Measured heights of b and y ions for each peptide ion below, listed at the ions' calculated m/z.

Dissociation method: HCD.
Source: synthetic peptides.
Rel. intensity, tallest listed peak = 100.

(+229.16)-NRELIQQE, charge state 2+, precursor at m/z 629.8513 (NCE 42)
148.0604 28 y1
276.1190 15 y2
344.2131 14 b1
371.7241 71 b4^2
404.1776 5 y3
428.2661 45 b5^2
492.2954 100 b6^2
500.3142 15 b2
556.3247 29 b7^2
629.3568 29 b3
630.3457 85 y5
742.4409 38 b4
855.5250 40 b5
915.4894 6 y7
983.5836 25 b6

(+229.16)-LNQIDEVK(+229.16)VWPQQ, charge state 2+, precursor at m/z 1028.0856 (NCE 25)
343.2543 13 b1
372.1878 100 y3
457.2972 5 b2
558.2671 35 y4
585.3558 10 b3
698.4398 13 b4
699.9215 11 b8^2
749.4557 25 b9^2
813.4668 25 b5
842.4954 47 b10^2
942.5094 9 b6
955.0510 4 b12^2
1014.5934 11 y6
1041.5778 7 b7
1113.6617 4 y7
1242.7043 8 y8
1357.7313 5 y9
1398.8357 5 b8
1470.8154 4 y10
1497.9041 9 b9
1683.9834 7 b10

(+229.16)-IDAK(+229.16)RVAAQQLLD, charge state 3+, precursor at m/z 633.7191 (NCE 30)
134.0448 4 y1
247.1288 50 y2
343.2543 4 b1
360.2129 4 y3
458.2812 38 b2
521.8423 4 b5^2
606.8951 8 b7^2
642.4136 8 b8^2
706.4429 25 b9^2
721.4380 42 y11^2
770.4722 100 b10^2
827.0142 87 b11^2
883.5563 4 b12^2

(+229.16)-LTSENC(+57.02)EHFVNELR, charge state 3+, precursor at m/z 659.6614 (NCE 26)
175.1190 31 y1
288.2030 69 y2
343.2543 6 b1
417.2456 3 y3
444.3019 4 b2
457.7458 40 y7^2
522.2671 4 y8^2
531.2885 20 y4
600.7795 92 b8^2
602.2824 11 y9^2
630.3569 54 y5
674.3137 46 b9^2
723.8479 31 b10^2
767.3412 5 y12^2
774.4195 22 b5
777.4254 72 y6
780.8693 16 b11^2
817.8650 8 y13^2
845.3906 100 b12^2
901.9327 15 b13^2
914.4843 34 y7
934.4501 9 b6
1043.5269 8 y8
1063.4928 40 b7

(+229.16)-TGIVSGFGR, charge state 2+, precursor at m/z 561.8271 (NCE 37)
175.1190 67 y1
232.1404 10 y2
331.2179 30 b1
379.2088 6 y3
388.2393 41 b2
436.2303 16 y4
501.3234 100 b3
523.2623 30 y5
600.3918 69 b4
622.3307 37 y6
687.4238 36 b5
735.4148 11 y7
744.4453 92 b6
792.4363 68 y8
891.5137 28 b7

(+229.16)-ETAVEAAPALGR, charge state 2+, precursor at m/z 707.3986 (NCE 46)
175.1190 68 y1
232.1404 21 y2
328.1979 25 y7^2
345.2245 12 y3
359.2128 65 b1
442.2534 7 y9^2
460.2605 54 b2
513.3143 40 y5
531.2976 91 b3
584.3515 16 y6
630.3660 66 b4
655.3886 34 y7
759.4086 100 b5
784.4312 12 y8
830.4457 52 b6
883.4996 8 y9
901.4828 25 b7
954.5367 9 y10
1055.5844 11 y11
1069.5728 1 b9